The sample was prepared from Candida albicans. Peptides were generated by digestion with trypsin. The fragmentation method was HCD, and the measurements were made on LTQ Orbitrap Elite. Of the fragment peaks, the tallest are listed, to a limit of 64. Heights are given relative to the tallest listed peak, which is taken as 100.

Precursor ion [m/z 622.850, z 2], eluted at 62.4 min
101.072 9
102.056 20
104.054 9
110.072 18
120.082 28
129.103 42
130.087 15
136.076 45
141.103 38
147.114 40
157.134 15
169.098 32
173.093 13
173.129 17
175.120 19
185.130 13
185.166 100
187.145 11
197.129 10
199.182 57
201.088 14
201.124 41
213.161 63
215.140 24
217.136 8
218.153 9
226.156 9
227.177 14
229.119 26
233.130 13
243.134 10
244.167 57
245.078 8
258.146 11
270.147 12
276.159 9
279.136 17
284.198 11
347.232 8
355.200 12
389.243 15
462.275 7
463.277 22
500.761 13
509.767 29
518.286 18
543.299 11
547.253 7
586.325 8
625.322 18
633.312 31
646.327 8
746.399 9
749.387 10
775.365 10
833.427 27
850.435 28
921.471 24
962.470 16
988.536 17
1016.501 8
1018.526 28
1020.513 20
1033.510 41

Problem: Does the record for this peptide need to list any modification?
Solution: Nope.

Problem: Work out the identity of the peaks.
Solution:
imm. E 102.056
y1-18 129.103
y1-17 130.087
imm. Y 136.076
y1 147.114
a2 199.182
y2-18 226.156
b2 227.177
y2 244.167
int PAT 270.147
y3-18 355.200
y9-18(2+) 500.761
y9(2+) 509.767
int PATYN 547.253
y5 586.325
int PATYNV 646.327
y6 749.387
y7 850.435
y8 921.471
y9 1018.526

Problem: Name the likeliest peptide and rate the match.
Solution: ILPATYNVEPK
Estimated confidence: confident, 99%

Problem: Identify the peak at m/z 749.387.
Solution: At m/z 749.387 the ion is y6, which denotes the last 6 residues (YNVEPK), charge 1+.

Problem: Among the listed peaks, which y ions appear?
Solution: y1, y2, y5, y6, y7, y8 and y9.